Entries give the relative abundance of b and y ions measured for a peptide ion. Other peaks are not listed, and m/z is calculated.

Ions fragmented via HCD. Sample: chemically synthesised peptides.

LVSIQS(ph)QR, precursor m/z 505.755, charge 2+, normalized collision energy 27
[175.119, 70](y1)  [213.160, 360](b2)
[300.192, 70](b3)  [303.178, 60](y2)
[399.679, 70](y6 2+)  [449.213, 30](y7 2+)
[470.176, 70](y3)  [598.234, 80](y4)
[711.319, 80](y5)  [798.351, 999](y6)
[897.419, 80](y7)

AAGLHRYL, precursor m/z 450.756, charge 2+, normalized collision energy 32
[132.102, 80](y1)  [143.081, 280](b2)
[200.103, 290](b3)  [294.666, 539](y4 2+)
[295.165, 170](y2)  [303.677, 50](b6 2+)
[313.187, 10](b4)  [351.208, 170](y5 2+)
[379.719, 370](y6 2+)  [385.209, 20](b7 2+)
[415.238, 390](y7 2+)  [451.266, 549](y3)
[588.325, 999](y4)  [606.347, 40](b6)
[701.409, 150](y5)  [758.431, 809](y6)
[829.468, 150](y7)

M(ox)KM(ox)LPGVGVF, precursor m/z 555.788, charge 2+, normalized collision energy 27
[166.086, 619](y1)  [265.155, 180](y2)
[276.138, 60](b2)  [322.176, 70](y3)
[345.669, 20](b6 2+)  [395.204, 120](b7 2+)
[421.245, 20](y4)  [423.173, 70](b3)
[423.714, 919](b8 2+)  [473.248, 360](b9 2+)
[478.266, 20](y5)  [536.257, 350](b4)
[575.319, 440](y6)  [633.310, 30](b5)
[688.403, 20](y7)  [690.331, 80](b6)
[789.400, 370](b7)  [846.421, 999](b8)
[945.490, 200](b9)  [963.533, 10](y9)

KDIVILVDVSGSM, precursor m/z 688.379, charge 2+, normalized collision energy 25
[150.058, 529](y1)  [237.090, 400](y2)
[244.129, 60](b2)  [294.112, 200](y3)
[357.213, 80](b3)  [381.144, 390](y4)
[448.776, 20](b8 2+)  [456.282, 320](b4)
[480.212, 90](y5)  [498.310, 90](b9 2+)
[541.826, 60](b10 2+)  [569.366, 849](b5)
[595.239, 679](y6)  [613.853, 220](b12 2+)
[682.450, 360](b6)  [694.308, 220](y7)
[781.518, 999](b7)  [807.392, 490](y8)
[896.545, 160](b8)  [920.476, 140](y9)
[995.614, 320](b9)  [1082.646, 220](b10)
[1139.667, 150](b11)  [1226.699, 120](b12)

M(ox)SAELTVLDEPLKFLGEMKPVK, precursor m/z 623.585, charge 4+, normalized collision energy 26
[147.113, 111](y1)  [235.075, 377](b2)
[306.112, 67](b3)  [343.234, 111](y3)
[394.720, 67](y7 2+)  [435.154, 111](b4)
[462.944, 111](y12 3+)  [505.958, 111](y13 3+)
[544.301, 155](y14 3+)  [581.995, 533](y15 3+)
[615.018, 333](y16 3+)  [648.701, 377](y17 3+)
[649.286, 222](b6)  [686.395, 222](y18 3+)
[693.913, 644](y12 2+)  [729.410, 178](y19 3+)
[748.355, 266](b7)  [753.089, 266](y20 3+)
[758.434, 244](y13 2+)  [788.433, 289](y7)
[815.947, 999](y14 2+)  [872.489, 799](y15 2+)
[922.023, 266](y16 2+)  [972.547, 244](y17 2+)
[976.466, 67](b9)  [1029.089, 111](y18 2+)

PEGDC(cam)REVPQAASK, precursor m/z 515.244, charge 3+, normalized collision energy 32
[147.113, 202](y1)  [227.103, 297](b2)
[234.145, 416](y2)  [284.124, 48](b3)
[301.169, 59](y6 2+)  [305.182, 155](y3)
[358.145, 24](b6 2+)  [376.219, 131](y4)
[399.151, 321](b4)  [422.666, 119](b7 2+)
[472.201, 214](b8 2+)  [504.278, 24](y5)
[520.727, 71](b9 2+)  [573.290, 951](y10 2+)
[584.756, 250](b10 2+)  [601.330, 369](y6)
[620.275, 202](b11 2+)  [630.804, 36](y11 2+)
[655.793, 48](b12 2+)  [659.314, 856](y12 2+)
[699.309, 12](b13 2+)  [700.399, 24](y7)
[723.836, 999](y13 2+)  [844.325, 36](b7)
[943.394, 143](b8)  [1168.505, 12](b10)

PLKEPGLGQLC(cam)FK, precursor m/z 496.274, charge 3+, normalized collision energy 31
[147.113, 170](y1)  [211.144, 110](b2)
[283.171, 50](b5 2+)  [294.181, 210](y2)
[311.682, 140](b6 2+)  [339.239, 40](b3)
[368.224, 240](b7 2+)  [376.692, 30](y6 2+)
[396.734, 50](b8 2+)  [454.212, 290](y3)
[460.764, 60](b9 2+)  [468.282, 160](b4)
[510.271, 180](y9 2+)  [517.306, 40](b10 2+)
[567.296, 529](y4)  [622.356, 160](b6)
[638.840, 180](y11 2+)  [695.354, 310](y5)
[752.376, 999](y6)  [792.461, 20](b8)
[865.460, 70](y7)  [920.520, 30](b9)
[922.482, 80](y8)  [1019.534, 220](y9)
[1148.577, 40](y10)

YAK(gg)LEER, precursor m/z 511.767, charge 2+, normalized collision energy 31
[175.119, 280](y1)  [235.108, 190](b2)
[304.162, 340](y2)  [394.717, 370](y5 2+)
[430.235, 280](y6 2+)  [433.204, 320](y3)
[477.246, 310](b3)  [546.288, 919](y4)
[788.426, 999](y5)  [859.463, 689](y6)